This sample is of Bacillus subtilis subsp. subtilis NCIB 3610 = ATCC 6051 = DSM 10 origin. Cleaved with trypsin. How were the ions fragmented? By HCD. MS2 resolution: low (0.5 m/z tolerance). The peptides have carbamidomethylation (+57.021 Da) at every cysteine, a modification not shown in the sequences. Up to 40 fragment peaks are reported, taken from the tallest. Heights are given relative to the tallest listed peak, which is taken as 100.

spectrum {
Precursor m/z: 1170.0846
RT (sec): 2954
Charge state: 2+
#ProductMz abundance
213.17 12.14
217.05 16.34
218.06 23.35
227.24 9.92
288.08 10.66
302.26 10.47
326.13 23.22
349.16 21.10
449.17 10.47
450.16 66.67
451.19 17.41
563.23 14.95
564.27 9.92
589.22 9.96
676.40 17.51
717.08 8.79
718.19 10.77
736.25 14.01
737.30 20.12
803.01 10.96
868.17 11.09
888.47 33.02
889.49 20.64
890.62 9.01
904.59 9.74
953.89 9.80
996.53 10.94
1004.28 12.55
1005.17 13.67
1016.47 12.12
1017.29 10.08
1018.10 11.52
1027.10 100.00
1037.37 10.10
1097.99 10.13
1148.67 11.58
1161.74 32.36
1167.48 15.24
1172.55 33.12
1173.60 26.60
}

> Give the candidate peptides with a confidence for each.
TGEPFGFMHYGVKPDIITMAK
Est. probability: 0.99
Other contenders: none close

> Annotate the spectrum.
| m/z | ion |
|---|---|
| 450.16 | y4 |
| 1172.55 | y11 |
| 888.47 | y8 |
| 1173.60 | y11 isotope |
| 218.06 | y2 |
| 349.16 | y3 |
| 889.49 | y8 isotope |
| 737.30 | y13++ |
| 676.40 | y6 |
| 451.19 | y4 isotope |
| 1167.48 | b10 |
| 563.23 | y5 |
| 736.25 | b7 |
| 1004.28 | b9 |
| 1016.47 | y9 |
| 718.19 | b7-H2O |
| 288.08 | b3 |
| 589.22 | b6 |
| 904.59 | y16++ |

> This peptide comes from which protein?
Uncharacterized aminotransferase YhxA (yhxA, P33189), residues 263 to 283.

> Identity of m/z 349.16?
Peak at m/z 349.16, assigned y3: the last 3 residues (MAK), charge 1+.

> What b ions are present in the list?
b3, b6, b7, b9 and b10.